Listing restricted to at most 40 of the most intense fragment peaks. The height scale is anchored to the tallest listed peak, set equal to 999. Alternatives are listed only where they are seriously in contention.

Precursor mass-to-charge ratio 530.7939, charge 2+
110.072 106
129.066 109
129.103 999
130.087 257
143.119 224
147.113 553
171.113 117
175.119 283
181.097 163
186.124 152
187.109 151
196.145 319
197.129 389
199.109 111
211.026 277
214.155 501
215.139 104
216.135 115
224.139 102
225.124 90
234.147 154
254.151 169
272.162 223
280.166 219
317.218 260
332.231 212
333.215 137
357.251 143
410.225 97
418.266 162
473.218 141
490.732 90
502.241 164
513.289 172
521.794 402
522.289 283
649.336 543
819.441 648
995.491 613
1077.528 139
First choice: QIGLGMEGKK
Estimated probability: 90%
Mods: none; Elemental formula: C45H81N13O14S; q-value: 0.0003; Protein's organism: Bacillus subtilis; Precursor neutral mass: 1059.573 Da; Order taken from the database: Q1-I2, G3-L4, G5-E7, G8-K9
Marked peaks:
y1-H2O 129.103
y1-NH3 130.087
y1 147.113
a2 214.155
b2-H2O 224.139
b2-NH3 225.124
y3 332.231
y8^2 410.225
precursor-H2O^2 521.794
precursor-NH3^2 522.289
y6 649.336
y8 819.441

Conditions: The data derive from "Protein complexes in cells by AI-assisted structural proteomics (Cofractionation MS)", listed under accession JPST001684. Biological source: Bacillus subtilis subsp. subtilis str. 168. The sample: strain: 168. Proteins were subjected to digestion with trypsin. Measurements were performed with Q Exactive as the instrument.